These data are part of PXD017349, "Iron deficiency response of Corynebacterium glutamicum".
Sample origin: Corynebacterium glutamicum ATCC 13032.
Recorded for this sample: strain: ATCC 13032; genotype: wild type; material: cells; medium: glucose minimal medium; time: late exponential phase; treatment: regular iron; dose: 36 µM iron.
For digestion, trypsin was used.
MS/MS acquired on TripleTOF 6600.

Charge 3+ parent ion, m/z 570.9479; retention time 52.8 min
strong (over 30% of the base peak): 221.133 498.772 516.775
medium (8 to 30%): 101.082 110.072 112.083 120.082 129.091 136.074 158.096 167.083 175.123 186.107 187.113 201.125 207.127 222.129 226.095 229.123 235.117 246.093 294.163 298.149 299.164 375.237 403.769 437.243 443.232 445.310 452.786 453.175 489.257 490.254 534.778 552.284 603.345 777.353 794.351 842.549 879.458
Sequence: [Acetyl]-TTPHLDSAQDIDLSR, probability 0.60
Precursor neutral mass: 1709.822 Da
Peak assignments:
imm(H) 110.072
y1-NH3+ 158.096
y3+ 375.237
y4+ 490.254
y5+ 603.345